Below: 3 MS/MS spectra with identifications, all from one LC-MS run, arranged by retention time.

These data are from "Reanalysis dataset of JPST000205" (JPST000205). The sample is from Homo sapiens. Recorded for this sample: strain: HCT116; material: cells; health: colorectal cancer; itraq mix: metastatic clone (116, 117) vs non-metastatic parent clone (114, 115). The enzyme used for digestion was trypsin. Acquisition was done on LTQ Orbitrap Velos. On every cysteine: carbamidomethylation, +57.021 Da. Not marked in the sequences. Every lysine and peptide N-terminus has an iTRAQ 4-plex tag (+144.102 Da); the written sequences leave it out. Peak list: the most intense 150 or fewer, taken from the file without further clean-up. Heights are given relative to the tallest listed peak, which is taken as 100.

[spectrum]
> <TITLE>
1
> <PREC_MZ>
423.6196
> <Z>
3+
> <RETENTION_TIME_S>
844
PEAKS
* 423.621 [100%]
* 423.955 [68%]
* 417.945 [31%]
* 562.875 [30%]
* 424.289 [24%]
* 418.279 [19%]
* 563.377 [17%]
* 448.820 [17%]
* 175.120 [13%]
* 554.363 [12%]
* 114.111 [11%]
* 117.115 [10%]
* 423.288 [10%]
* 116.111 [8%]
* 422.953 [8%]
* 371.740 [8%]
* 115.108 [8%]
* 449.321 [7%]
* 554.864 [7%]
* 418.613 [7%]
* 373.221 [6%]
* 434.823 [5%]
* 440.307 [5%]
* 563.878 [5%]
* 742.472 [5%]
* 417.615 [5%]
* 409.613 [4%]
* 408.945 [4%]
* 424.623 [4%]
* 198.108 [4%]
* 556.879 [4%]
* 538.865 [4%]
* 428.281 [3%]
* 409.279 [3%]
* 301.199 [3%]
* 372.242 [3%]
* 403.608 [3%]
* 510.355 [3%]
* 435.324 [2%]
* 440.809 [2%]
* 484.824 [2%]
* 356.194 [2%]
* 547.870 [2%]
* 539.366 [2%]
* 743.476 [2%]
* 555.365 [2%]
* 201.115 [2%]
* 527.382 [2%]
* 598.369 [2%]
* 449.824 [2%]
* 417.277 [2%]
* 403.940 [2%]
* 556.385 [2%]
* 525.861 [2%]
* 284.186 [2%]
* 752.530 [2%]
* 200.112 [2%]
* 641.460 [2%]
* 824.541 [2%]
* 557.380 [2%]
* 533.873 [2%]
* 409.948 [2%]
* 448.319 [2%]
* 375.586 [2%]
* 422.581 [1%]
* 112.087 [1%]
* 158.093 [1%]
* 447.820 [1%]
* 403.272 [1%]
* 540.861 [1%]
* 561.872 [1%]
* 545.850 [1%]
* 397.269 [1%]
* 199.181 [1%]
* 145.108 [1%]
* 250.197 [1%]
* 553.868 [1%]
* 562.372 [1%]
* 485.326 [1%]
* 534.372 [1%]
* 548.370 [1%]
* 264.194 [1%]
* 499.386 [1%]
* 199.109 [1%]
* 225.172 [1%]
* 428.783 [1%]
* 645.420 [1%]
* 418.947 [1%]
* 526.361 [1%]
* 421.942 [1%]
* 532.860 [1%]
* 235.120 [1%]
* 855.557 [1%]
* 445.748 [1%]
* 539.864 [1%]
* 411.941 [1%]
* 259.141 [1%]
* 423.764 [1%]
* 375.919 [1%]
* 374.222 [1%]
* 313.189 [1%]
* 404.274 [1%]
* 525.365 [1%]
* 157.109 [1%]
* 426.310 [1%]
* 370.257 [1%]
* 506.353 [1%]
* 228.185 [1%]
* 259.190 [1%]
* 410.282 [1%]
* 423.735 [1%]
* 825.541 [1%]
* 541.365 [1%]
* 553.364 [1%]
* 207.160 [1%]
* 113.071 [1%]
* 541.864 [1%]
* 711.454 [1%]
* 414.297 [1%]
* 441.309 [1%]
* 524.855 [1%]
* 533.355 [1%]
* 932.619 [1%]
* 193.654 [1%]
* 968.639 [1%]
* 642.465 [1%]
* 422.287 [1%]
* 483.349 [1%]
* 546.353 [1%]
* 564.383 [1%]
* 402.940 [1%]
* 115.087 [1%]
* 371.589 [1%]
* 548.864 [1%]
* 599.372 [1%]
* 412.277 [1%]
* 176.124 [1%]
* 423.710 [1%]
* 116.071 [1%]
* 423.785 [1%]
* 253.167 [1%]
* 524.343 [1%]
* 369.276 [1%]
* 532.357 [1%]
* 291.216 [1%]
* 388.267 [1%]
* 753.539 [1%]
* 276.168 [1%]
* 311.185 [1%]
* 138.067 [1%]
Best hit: RILPKPTR
Probability correct: 0.99
Next best: nothing close
Chemical formula: C52[13C]6H105N17[15N]2O12; Matched intensity: 51%; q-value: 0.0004
What each peak is: 175.120 -> y1+ | 276.168 -> y2+ | 373.221 -> y3+ | 645.420 -> y4+ | 742.472 -> y5+ | 371.740 -> y5++ | 855.557 -> y6+ | 428.281 -> y6++ | 968.639 -> y7+ | 484.824 -> y7++ | 414.297 -> b2+ | 527.382 -> b3+ | 264.194 -> b3++ | 448.820 -> b5++ | 547.870 -> b7++ | 157.109 -> y1-H2O+ | 158.093 -> y1-NH3+ | 259.141 -> y2-NH3+ | 356.194 -> y3-NH3+ | 397.269 -> b2-NH3+ | 510.355 -> b3-NH3+ | 440.307 -> b5-NH3++ | 538.865 -> b7-H2O++ | 499.386 -> a3+ | 417.615 -> prec-H2O+++ | 417.945 -> prec-NH3+++ | 423.621 -> prec+++ | 199.109 -> internal PT | 370.257 -> internal PK | 112.087 -> immonium R-NH3 | 145.108 -> cleaved tag | 114.111 -> tag reporter | 115.108 -> tag reporter | 116.111 -> tag reporter | 117.115 -> tag reporter | 176.124 -> y1+ isotope | 372.242 -> y5++ isotope | 374.222 -> y3+ isotope | 418.279 -> prec-NH3+++ isotope | 418.613 -> prec-NH3+++ 2nd isotope | 418.947 -> prec-NH3+++ 3rd isotope | 428.783 -> y6++ isotope | 440.809 -> b5-NH3++ isotope | 441.309 -> b5-NH3++ 2nd isotope | 449.321 -> b5++ isotope | 449.824 -> b5++ 2nd isotope | 485.326 -> y7++ isotope | 539.366 -> b7-H2O++ isotope | 539.864 -> b7-H2O++ 2nd isotope | 548.370 -> b7++ isotope | 743.476 -> y5+ isotope

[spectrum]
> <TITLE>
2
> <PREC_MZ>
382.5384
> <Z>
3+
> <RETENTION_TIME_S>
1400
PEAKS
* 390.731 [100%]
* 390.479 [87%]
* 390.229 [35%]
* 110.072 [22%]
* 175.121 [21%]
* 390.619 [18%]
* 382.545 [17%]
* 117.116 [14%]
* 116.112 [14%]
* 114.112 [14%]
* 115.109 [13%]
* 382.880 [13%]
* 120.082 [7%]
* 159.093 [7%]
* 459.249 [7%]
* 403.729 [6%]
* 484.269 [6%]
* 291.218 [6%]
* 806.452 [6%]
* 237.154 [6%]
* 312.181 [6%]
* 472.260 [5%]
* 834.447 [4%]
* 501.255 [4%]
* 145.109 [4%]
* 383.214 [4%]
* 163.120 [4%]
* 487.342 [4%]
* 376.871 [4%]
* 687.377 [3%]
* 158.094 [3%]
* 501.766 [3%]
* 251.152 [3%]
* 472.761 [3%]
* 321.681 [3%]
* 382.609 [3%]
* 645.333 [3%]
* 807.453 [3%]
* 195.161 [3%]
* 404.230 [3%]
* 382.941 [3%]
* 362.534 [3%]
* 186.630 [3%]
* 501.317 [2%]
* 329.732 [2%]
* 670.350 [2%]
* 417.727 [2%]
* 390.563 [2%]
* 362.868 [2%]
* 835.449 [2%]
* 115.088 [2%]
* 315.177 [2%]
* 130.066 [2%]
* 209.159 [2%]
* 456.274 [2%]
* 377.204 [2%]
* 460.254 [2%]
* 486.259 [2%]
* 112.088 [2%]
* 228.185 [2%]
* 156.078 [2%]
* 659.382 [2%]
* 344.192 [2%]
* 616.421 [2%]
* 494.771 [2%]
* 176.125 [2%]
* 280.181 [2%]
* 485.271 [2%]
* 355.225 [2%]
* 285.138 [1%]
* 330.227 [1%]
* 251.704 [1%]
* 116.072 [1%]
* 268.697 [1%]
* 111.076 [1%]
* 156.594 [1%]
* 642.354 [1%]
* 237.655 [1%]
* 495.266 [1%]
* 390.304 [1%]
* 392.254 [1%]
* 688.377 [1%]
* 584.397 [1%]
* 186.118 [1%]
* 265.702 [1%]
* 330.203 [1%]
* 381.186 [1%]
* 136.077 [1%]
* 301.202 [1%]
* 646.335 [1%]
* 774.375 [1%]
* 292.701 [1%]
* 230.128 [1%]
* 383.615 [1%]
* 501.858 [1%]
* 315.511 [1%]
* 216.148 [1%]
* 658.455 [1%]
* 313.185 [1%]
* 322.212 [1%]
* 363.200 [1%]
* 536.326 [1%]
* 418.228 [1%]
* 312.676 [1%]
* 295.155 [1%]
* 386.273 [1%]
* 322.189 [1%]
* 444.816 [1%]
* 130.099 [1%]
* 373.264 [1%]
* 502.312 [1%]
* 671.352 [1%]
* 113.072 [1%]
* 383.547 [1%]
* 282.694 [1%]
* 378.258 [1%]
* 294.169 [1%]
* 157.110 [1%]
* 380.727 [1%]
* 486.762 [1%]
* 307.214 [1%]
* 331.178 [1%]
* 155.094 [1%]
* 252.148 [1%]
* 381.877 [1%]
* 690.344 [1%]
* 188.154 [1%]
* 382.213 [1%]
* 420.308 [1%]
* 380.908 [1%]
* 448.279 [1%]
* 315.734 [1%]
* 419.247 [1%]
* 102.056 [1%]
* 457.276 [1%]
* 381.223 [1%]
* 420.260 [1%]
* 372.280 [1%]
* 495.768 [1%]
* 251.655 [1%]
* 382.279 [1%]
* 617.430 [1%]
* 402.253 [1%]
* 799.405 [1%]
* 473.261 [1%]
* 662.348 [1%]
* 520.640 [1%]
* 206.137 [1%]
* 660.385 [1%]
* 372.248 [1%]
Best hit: AREWFHR
Probability correct: 0.99
Next best: nothing close
Chemical formula: C50[13C]3H76N17[15N]O11; Matched intensity: 39%; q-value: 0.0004
What each peak is: 175.121 -> y1+ | 312.181 -> y2+ | 156.594 -> y2++ | 459.249 -> y3+ | 230.128 -> y3++ | 645.333 -> y4+ | 774.375 -> y5+ | 216.148 -> b1+ | 372.248 -> b2+ | 186.630 -> b2++ | 251.152 -> b3++ | 687.377 -> b4+ | 344.192 -> b4++ | 834.447 -> b5+ | 417.727 -> b5++ | 486.259 -> b6++ | 157.110 -> y1-H2O+ | 158.094 -> y1-NH3+ | 294.169 -> y2-H2O+ | 295.155 -> y2-NH3+ | 355.225 -> b2-NH3+ | 484.269 -> b3-NH3+ | 670.350 -> b4-NH3+ | 188.154 -> a1+ | 659.382 -> a4+ | 806.452 -> a5+ | 376.871 -> prec-NH3+++ | 382.545 -> prec+++ | 102.056 -> immonium E | 110.072 -> immonium H | 112.088 -> immonium R-NH3 | 120.082 -> immonium F | 159.093 -> immonium W | 145.109 -> cleaved tag | 114.112 -> tag reporter | 115.109 -> tag reporter | 116.112 -> tag reporter | 117.116 -> tag reporter | 111.076 -> immonium H isotope | 176.125 -> y1+ isotope | 251.655 -> b3++ isotope | 313.185 -> y2+ isotope | 377.204 -> prec-NH3+++ isotope | 382.880 -> prec+++ isotope | 383.214 -> prec+++ 2nd isotope | 383.547 -> prec+++ 3rd isotope | 418.228 -> b5++ isotope | 460.254 -> y3+ isotope | 485.271 -> b3-NH3+ isotope | 486.762 -> b6++ isotope | 646.335 -> y4+ isotope | 660.385 -> a4+ isotope | 671.352 -> b4-NH3+ isotope | 688.377 -> b4+ isotope | 807.453 -> a5+ isotope | 835.449 -> b5+ isotope

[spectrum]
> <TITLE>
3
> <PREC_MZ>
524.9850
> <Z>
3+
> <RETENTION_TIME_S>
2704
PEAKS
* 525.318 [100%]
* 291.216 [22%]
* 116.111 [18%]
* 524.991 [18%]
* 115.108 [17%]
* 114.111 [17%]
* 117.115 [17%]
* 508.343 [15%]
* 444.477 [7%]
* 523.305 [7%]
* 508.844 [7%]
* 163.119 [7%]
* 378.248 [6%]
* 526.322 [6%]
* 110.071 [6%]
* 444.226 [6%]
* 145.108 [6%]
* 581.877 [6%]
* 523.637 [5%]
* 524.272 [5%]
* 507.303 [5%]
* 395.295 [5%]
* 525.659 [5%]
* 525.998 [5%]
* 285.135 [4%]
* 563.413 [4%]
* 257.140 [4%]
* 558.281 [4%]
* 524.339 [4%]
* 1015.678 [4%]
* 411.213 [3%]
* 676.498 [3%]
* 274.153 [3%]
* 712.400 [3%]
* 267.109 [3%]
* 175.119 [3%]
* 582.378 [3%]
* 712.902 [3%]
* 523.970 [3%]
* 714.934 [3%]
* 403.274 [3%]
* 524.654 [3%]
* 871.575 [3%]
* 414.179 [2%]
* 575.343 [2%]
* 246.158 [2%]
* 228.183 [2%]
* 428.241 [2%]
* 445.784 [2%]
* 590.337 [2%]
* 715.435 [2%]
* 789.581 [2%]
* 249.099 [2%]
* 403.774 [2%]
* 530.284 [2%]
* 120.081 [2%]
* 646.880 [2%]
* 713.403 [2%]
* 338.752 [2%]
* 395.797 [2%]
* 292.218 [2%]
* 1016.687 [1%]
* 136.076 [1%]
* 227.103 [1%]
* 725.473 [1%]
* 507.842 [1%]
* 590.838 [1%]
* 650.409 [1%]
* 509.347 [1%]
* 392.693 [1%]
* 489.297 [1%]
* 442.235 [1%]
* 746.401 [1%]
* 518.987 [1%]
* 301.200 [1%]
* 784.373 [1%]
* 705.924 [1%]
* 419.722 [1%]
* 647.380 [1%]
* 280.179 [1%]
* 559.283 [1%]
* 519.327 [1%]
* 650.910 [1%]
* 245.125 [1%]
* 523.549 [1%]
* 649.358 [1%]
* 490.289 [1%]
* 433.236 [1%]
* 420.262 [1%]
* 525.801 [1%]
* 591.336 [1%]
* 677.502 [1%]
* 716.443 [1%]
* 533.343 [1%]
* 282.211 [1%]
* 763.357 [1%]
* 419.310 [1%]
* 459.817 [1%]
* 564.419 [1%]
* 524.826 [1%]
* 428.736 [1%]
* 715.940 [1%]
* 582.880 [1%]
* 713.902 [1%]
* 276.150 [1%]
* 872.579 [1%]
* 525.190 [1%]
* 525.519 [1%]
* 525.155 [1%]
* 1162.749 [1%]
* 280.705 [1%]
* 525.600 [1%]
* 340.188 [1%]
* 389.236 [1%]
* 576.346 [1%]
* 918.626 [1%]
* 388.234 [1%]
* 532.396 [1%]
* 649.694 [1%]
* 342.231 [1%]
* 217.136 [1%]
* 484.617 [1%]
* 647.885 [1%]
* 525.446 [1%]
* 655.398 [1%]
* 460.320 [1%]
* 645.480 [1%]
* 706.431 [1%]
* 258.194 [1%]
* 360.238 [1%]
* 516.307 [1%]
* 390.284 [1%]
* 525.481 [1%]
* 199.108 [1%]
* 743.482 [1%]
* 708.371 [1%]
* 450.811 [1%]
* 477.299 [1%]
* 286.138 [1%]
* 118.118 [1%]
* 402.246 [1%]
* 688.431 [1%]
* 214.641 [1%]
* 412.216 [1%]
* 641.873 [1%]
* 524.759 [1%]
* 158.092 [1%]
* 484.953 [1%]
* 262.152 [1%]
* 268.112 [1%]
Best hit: EHFPEILKK
Probability correct: 0.99
Next best: nothing close
Chemical formula: C66[13C]9H121N16[15N]3O17; Matched intensity: 44%; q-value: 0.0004
What each peak is: 291.216 -> y1+ | 563.413 -> y2+ | 282.211 -> y2++ | 676.498 -> y3+ | 338.752 -> y3++ | 789.581 -> y4+ | 395.295 -> y4++ | 918.626 -> y5+ | 459.817 -> y5++ | 1015.678 -> y6+ | 508.343 -> y6++ | 1162.749 -> y7+ | 581.877 -> y7++ | 650.409 -> y8++ | 274.153 -> b1+ | 411.213 -> b2+ | 558.281 -> b3+ | 784.373 -> b5+ | 392.693 -> b5++ | 641.873 -> b8++ | 450.811 -> y5-H2O++ | 246.158 -> a1+ | 530.284 -> a3+ | 518.987 -> prec-H2O+++ | 524.991 -> prec+++ | 199.108 -> internal PE-CO | 227.103 -> internal PE | 257.140 -> internal HF-CO | 285.135 -> internal HF | 340.188 -> internal PEI | 725.473 -> internal PEILK | 110.071 -> immonium H | 120.081 -> immonium F | 114.111 -> tag reporter | 115.108 -> tag reporter | 116.111 -> tag reporter | 117.115 -> tag reporter | 118.118 -> tag reporter isotope | 286.138 -> internal HF isotope | 292.218 -> y1+ isotope | 395.797 -> y4++ isotope | 412.216 -> b2+ isotope | 460.320 -> y5++ isotope | 508.844 -> y6++ isotope | 509.347 -> y6++ 2nd isotope | 559.283 -> b3+ isotope | 564.419 -> y2+ isotope | 582.378 -> y7++ isotope | 582.880 -> y7++ 2nd isotope | 650.910 -> y8++ isotope | 677.502 -> y3+ isotope | 1016.687 -> y6+ isotope